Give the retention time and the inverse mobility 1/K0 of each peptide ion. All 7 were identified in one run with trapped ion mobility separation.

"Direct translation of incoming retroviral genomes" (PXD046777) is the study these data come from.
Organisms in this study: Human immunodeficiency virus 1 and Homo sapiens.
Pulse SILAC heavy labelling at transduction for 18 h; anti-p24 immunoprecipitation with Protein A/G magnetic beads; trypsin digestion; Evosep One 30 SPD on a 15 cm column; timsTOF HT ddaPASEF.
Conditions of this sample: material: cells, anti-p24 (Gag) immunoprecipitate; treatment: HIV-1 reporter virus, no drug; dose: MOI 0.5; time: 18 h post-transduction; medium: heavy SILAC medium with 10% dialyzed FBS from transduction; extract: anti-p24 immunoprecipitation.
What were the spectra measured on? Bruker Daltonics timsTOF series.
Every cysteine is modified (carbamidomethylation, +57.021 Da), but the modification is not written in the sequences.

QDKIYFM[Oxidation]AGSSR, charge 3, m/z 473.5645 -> 1/K0 0.812, RT 9.9 min
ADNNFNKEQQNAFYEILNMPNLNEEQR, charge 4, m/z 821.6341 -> 1/K0 0.970, RT 33.9 min
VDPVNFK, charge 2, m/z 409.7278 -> 1/K0 0.741, RT 12.4 min
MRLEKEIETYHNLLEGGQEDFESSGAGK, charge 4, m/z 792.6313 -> 1/K0 0.901, RT 26.3 min
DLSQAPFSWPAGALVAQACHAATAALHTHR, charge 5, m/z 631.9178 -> 1/K0 0.862, RT 37.0 min
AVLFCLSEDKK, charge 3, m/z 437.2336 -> 1/K0 0.745, RT 18.0 min
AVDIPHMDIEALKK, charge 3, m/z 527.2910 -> 1/K0 0.808, RT 21.8 min